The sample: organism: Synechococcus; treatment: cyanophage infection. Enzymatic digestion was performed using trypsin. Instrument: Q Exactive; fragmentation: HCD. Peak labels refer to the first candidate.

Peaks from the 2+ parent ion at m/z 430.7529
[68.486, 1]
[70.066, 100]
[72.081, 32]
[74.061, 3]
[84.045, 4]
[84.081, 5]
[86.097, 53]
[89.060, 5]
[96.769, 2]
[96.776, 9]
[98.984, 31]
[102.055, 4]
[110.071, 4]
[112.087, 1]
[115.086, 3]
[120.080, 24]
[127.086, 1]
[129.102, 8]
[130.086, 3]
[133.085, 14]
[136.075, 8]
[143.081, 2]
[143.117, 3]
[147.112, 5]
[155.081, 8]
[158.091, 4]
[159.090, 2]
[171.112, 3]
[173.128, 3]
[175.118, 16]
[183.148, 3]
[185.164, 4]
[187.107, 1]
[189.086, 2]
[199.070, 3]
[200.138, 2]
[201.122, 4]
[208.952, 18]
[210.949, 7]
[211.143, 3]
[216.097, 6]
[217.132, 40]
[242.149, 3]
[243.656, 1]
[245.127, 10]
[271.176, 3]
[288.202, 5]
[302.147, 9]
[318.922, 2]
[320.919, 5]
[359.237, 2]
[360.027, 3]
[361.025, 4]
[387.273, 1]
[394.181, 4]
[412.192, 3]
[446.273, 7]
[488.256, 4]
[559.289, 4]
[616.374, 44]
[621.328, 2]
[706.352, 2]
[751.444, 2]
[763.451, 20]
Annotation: 175.118 y1 +R, 288.202 y2 +L, 359.237 y3 +A, 446.273 y4 +S, 616.374 y6 +GL, 763.451 y7 +F, 245.127 b2 +PF, 302.147 b3 +G, 158.091 y1-NH3, 271.176 y2-NH3, 217.132 a2, 143.117 int(GL-CO), 171.112 int(GL), 173.128 int(LS-CO), 201.122 int(LS), 70.066 immonium P, 86.097 immonium L/I, 112.087 immonium R-NH3, 120.080 immonium F
Matches:
1. PFGLSALR | 0.99
Modifications: none
Elemental formula: C40H65N11O10
Calculated monoisotopic mass: 859.4916 Da
Error: -0.4 ppm
Bond coverage: 7 of 7
Specificity: one end was not made by the enzyme
Order not shown by the fragments: none